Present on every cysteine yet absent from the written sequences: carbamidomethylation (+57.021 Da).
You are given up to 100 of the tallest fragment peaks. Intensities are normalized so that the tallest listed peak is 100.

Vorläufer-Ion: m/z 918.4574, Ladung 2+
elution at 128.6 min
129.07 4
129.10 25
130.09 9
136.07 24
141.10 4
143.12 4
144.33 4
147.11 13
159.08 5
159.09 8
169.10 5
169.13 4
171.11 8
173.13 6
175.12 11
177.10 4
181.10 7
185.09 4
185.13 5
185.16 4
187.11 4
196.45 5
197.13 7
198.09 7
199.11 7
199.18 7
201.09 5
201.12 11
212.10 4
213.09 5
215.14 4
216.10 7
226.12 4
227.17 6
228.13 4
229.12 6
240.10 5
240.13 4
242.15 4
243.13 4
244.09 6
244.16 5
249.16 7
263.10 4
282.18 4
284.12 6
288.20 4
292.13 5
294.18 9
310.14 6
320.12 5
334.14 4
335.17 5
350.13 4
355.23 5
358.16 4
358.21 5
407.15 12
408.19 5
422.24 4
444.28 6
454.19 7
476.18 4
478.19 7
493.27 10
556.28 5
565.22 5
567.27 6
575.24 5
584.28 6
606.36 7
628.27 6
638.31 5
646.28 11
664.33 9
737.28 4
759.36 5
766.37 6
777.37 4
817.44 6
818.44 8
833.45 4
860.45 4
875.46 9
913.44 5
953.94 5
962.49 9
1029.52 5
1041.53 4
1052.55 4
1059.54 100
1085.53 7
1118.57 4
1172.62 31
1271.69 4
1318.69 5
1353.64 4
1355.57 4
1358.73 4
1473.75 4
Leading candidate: ASGFDSVLPSGPDIAQFK, 0.90
Chemical formula: C83H126N20O27
Calculated mass: 1834.9101 Da
Error: -5.4 ppm
Explained intensity: 47%
Backbone bonds with an ion: 15 of 17
Protein: ADP-ribosylation factor GTPase-activating protein 2 (ARFGAP2, A0A671XEL3)
Position in protein: 503-520
Precursor neutral mass: 1834.900 Da
Assigned peaks:
* 129.10 = y1-H2O
* 130.09 = y1-NH3
* 147.11 = y1
* 159.08 = b2
* 198.09 = b3-H2O
* 216.10 = b3
* 292.13 = internal SGF
* 294.18 = y2
* 320.12 = internal GFD
* 350.13 = internal FDS
* 407.15 = internal SGFD
* 422.24 = y3
* 454.19 = internal PSGPD
* 478.19 = b5
* 493.27 = y4
* 565.22 = b6
* 567.27 = internal PSGPDI
* 606.36 = y5
* 646.28 = b7-H2O
* 759.36 = b8-H2O
* 777.37 = b8
* 818.44 = y7
* 875.46 = y8
* 962.49 = y9
* 1041.53 = y10-H2O
* 1059.54 = y10
* 1172.62 = y11
* 1271.69 = y12
* 1358.73 = y13
* 1473.75 = y14

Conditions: This one is from Sparus aurata. Digestion: trypsin. The experiment used Q Exactive as its mass spectrometer.